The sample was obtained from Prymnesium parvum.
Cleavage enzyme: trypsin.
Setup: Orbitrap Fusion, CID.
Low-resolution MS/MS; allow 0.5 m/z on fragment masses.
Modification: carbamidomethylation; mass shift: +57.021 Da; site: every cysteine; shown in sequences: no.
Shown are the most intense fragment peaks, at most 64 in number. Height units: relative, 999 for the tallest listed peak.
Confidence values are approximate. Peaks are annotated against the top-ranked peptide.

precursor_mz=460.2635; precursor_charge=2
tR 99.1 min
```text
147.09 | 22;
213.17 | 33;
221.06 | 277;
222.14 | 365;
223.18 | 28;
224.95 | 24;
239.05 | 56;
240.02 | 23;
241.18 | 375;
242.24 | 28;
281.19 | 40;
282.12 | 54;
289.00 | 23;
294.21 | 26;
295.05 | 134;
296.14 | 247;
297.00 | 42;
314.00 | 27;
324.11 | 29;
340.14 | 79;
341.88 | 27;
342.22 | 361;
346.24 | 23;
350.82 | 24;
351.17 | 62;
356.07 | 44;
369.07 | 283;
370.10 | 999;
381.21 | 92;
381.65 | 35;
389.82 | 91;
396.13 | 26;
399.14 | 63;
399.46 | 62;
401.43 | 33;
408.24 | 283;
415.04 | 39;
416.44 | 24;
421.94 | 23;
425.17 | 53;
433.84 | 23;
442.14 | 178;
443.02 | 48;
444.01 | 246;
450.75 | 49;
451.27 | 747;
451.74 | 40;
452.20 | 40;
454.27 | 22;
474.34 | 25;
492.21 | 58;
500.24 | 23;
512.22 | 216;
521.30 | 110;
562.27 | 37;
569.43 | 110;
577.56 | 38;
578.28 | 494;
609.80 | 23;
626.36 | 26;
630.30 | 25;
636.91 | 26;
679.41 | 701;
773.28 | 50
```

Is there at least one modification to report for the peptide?
Yes, it is modified: formylation on the N-terminus.

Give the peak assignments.
mz,ion
147.09,y1
294.21,y2
351.17,y3
408.24,y4
521.30,y5
578.28,y6
679.41,y7
389.82,y8 2+
241.18,b2
342.22,b3
399.14,b4
512.22,b5
569.43,b6
626.36,b7
324.11,b3-H2O
381.21,b4-H2O
213.17,a2
451.27,p-H2O 2+

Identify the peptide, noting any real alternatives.
[Formyl]-IVTGIGGFK
Conf.: probable, 90%
Other candidates: none close

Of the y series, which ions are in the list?
y1, y2, y3, y4, y5, y6, y7 and y8.